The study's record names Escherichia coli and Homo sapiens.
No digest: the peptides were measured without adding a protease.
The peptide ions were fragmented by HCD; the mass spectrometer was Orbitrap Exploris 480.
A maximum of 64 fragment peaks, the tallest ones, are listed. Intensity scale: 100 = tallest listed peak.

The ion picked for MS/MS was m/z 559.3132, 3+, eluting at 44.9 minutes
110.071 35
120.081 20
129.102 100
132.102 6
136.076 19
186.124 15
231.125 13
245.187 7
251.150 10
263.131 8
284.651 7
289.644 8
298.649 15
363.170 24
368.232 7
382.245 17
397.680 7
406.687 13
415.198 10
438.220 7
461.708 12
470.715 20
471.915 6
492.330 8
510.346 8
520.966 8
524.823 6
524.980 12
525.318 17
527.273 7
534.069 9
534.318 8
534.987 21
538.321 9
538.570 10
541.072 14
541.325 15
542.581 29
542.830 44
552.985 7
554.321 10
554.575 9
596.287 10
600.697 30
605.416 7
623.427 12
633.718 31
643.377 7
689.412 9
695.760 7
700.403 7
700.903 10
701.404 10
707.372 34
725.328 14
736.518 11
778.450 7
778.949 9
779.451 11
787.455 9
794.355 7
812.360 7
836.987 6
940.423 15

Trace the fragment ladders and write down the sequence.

The precursor at m/z 559.3132 with charge 3+ has a neutral mass of 1674.918 Da.

We read the y series from the C-terminus, starting from water plus a proton (19.018):
y1 132.102: +113.084 = L/I
y2 245.187: +113.085 = L/I
y3 382.245: +137.058 = H
y4 510.346: +128.101 = K
y5 623.427: +113.081 = L/I
y6 736.518: +113.091 = L/I
The gap from the last y ion to the whole peptide (MH+) is 939.41, which corresponds to an unread stretch

The b-ion series, read from the N-terminus, with a start of 1.007 (one proton):
b ion 438.220: +437.213 = an unread stretch
b ion 596.287: +158.067 = perhaps A + S, or G + T (order unknown)
b ion 725.328: +129.041 = E
b ion 812.360: +87.032 = S
b ion 940.423: +128.063 = Q

That gives <437.213><158.067>ESQLLKHLL; these steps do not settle the rest. Any L could be I.

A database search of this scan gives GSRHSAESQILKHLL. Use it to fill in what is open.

GSRH weighs 437.214, for the gap of 437.213.
SA weighs 158.069, for the gap of 158.067.
Calculated mass 1674.917 Da; observed 1674.918 Da.

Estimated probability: 99%
Fragment assignments: 110.071 imm H, 132.102 y1, 245.187 y2, 263.131 b5 2+, 289.644 b6-H2O 2+, 298.649 b6 2+, 363.170 b7 2+, 382.245 y3, 397.680 b8-H2O 2+, 406.687 b8 2+, 438.220 b4, 461.708 b9-H2O 2+, 470.715 b9 2+, 492.330 y4-H2O, 510.346 y4, 596.287 b6, 623.427 y5, 707.372 b13-H2O 2+, 725.328 b7, 736.518 y6, 794.355 b8-H2O, 812.360 b8, 940.423 b9